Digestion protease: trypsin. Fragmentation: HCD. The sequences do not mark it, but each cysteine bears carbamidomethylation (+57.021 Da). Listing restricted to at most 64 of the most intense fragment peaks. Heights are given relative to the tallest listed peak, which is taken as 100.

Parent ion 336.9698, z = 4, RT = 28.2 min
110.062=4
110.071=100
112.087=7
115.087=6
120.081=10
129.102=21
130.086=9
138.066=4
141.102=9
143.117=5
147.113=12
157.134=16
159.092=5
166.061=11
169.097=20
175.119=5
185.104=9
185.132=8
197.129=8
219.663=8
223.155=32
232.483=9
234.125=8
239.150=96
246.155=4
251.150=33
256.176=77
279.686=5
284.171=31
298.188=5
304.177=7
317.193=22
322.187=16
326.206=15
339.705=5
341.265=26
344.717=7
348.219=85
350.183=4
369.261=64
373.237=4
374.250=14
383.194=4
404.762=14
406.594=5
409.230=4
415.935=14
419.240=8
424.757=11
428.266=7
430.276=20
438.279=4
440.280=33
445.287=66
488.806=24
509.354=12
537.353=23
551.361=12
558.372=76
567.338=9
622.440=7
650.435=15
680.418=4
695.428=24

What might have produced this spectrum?
VRLPALHIAARK 99%

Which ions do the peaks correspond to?
m/z 147.113: y(1)+
m/z 374.250: y(3)+
m/z 445.287: y(4)+
m/z 558.372: y(5)+
m/z 695.428: y(6)+
m/z 348.219: y(6)++
m/z 232.483: y(6)+++
m/z 404.762: y(7)++
m/z 440.280: y(8)++
m/z 488.806: y(9)++
m/z 326.206: y(9)+++
m/z 415.935: y(11)+++
m/z 256.176: b(2)+
m/z 369.261: b(3)+
m/z 185.132: b(3)++
m/z 537.353: b(5)+
m/z 650.435: b(6)+
m/z 129.102: y(1)-H2O+
m/z 130.086: y(1)-NH3+
m/z 428.266: y(4)-NH3+
m/z 339.705: y(6)-NH3++
m/z 239.150: b(2)-NH3+
m/z 120.081: b(2)-NH3++
m/z 341.265: a(3)+
m/z 509.354: a(5)+
m/z 622.440: a(6)+
m/z 141.102: internal PA-CO
m/z 169.097: internal PA
m/z 223.155: internal LH-CO
m/z 251.150: internal LH
m/z 322.187: internal ALH
m/z 419.240: internal PALH
m/z 438.279: internal RLPA
m/z 110.071: imm. H
m/z 112.087: imm. R-NH3